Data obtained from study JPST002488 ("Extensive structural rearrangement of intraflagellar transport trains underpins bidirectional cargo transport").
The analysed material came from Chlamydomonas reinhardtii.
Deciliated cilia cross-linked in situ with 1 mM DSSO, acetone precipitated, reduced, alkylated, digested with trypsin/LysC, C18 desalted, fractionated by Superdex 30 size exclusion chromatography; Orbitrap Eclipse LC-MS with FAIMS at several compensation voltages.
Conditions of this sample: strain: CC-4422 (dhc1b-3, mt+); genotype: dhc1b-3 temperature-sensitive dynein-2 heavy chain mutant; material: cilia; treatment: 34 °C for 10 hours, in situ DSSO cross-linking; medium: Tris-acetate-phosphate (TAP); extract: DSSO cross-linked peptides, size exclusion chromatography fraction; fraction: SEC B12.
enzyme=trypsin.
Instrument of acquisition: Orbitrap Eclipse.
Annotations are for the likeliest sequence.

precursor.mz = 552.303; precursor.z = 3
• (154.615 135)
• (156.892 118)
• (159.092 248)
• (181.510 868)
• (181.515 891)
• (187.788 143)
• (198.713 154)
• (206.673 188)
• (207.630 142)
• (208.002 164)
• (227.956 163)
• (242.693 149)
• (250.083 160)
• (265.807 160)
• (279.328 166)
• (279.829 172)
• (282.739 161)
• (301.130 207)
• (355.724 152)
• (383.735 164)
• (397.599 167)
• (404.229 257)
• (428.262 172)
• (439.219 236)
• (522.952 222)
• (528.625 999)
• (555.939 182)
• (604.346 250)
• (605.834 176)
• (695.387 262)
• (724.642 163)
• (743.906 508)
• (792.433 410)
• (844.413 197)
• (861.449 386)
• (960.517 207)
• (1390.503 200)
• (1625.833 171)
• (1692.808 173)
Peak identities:
528.63 y13 3+
743.91 y12 2+
792.43 y13 2+
861.45 y7
695.39 b6
404.23 y3
604.35 y5
159.09 imm W
960.52 y8
844.41 y7-NH3
605.83 y10 2+
Peptide: APLYHLVQESIWAK
Certainty: secure, 99%
PTMs: none; Chemical formula: C79H119N19O20; Bonds covered: 7 of 13; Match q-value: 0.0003; Protein's organism: Chlamydomonas reinhardtii; Observed mass: 1653.887 Da